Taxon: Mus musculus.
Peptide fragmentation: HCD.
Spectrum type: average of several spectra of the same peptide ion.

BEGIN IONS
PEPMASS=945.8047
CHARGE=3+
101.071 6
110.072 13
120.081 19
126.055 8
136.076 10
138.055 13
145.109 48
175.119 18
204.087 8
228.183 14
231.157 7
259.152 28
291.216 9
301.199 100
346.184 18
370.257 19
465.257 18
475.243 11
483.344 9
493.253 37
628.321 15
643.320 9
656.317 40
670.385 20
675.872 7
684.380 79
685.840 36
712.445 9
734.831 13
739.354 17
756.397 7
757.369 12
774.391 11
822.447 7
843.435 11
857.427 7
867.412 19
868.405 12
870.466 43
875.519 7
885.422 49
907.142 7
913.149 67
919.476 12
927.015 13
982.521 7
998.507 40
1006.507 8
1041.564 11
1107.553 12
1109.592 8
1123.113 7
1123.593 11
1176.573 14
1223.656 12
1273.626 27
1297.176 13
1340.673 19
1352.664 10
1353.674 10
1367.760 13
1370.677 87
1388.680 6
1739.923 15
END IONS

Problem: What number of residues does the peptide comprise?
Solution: Peptide length = 21 residues.

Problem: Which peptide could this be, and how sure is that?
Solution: [+144.1021]-NSFYTQLPK[+144.1021]PPS[+79.9663]TYSLSSFFR
Assignment confidence: 85%
Alternative assignments: [+144.1021]-NSFYTQLPK[+144.1021]PPST[+79.9663]YSLSSFFR (10%)
Positional isomers that this scan does not fully resolve.

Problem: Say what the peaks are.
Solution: 175.119: y1, 643.320: y5, 756.397: y6, 843.435: y7, 1006.507: y8, 1107.553: y9, 734.831: y12++, 259.152: b1, 346.184: b2, 493.253: b3, 656.317: b4, 757.369: b5, 885.422: b6, 998.507: b7, 1367.760: b9, 684.380: b9++, 1176.573: y10-H3PO4, 1273.626: y11-H3PO4, 1370.677: y12-H3PO4, 685.840: y12-H3PO4++, 1739.923: y14-H3PO4, 870.466: y14-H3PO4++, 927.015: y15-H3PO4++, 1041.564: y17-H3PO4++, 475.243: b3-H2O, 739.354: b5-H2O, 867.412: b6-H2O, 868.405: b6-NH3, 675.872: b9-NH3++, 231.157: a1, 465.257: a3, 628.321: a4, 857.427: a6, 913.149: precursor-H3PO4+++, 370.257: PK[+144.1021] internal, 483.344: LPK[+144.1021] internal, 101.071: immonium Q, 120.081: immonium F, 136.076: immonium Y, 145.109: cleaved tag

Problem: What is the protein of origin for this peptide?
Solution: Spermatogenesis-defective protein 39 homolog (Vipas39, Q8BGQ1), residues 92 to 112.

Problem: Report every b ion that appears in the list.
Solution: b1, b2, b3, b4, b5, b6, b7 and b9.

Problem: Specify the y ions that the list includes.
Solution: y1, y5, y6, y7, y8, y9 and y12.